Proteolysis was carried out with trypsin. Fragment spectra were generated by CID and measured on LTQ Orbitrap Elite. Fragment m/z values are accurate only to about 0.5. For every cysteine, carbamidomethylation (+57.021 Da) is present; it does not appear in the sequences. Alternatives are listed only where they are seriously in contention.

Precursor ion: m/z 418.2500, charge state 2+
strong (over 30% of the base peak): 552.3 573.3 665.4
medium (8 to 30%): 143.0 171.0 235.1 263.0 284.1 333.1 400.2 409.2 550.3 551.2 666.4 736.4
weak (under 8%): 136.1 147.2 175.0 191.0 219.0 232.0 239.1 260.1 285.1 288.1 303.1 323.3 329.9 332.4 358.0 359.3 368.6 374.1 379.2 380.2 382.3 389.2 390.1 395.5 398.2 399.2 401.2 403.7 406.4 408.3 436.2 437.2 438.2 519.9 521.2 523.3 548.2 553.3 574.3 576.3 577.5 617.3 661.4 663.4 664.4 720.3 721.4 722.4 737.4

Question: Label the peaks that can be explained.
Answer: 260.1: y2 +LK | 389.2: y3 +E | 552.3: y4 +Y | 665.4: y5 +I | 333.1: y5^2 | 736.4: y6 +A | 171.0: b2 +VA | 284.1: b3 +I | 576.3: b5 +YE | 143.0: a2 | 661.4: a6 | 409.2: parent-18^2 | 136.1: immonium Y | 553.3: y4+i | 577.5: b5+i | 666.4: y5+i | 737.4: y6+i

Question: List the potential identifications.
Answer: VAIYELK (99%)

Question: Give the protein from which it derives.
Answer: carbonic anhydrase (HNR31_000656, A0A7V9Z4J8), residues 81 to 87.